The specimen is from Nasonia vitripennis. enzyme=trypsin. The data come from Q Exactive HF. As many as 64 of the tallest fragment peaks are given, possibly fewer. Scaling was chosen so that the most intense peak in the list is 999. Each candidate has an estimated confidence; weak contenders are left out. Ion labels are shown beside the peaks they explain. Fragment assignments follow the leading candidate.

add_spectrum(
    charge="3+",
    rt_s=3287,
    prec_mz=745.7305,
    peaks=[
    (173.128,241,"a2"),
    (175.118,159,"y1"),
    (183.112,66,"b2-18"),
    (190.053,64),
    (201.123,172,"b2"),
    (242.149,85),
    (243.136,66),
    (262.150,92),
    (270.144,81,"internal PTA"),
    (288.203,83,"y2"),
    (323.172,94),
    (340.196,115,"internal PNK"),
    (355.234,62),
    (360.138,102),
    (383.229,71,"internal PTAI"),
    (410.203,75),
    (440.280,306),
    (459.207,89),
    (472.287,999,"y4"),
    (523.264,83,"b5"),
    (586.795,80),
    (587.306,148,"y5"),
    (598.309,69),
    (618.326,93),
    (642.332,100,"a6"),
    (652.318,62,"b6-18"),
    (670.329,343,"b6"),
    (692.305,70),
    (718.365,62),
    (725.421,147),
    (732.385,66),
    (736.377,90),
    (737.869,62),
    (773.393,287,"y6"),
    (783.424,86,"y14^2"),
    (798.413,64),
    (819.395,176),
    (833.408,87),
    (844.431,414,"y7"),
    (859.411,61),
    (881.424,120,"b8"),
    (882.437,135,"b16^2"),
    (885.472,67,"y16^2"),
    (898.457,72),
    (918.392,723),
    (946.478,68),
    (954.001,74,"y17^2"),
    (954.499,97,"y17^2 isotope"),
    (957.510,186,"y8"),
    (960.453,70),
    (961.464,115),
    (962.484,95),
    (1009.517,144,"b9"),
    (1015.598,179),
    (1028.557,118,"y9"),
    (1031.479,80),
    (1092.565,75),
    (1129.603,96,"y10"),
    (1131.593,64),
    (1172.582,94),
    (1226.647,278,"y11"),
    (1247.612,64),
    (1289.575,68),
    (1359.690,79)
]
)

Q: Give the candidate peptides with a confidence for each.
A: TVQHGFPNKPTAIAWDPSLR (99%)

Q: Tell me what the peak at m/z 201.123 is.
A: Ion b2 is the peak at m/z 201.123: the first 2 residues (TV), charge 1+.

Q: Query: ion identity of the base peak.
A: For m/z 472.287, the assignment is y4: the last 4 residues (PSLR), charge 1+.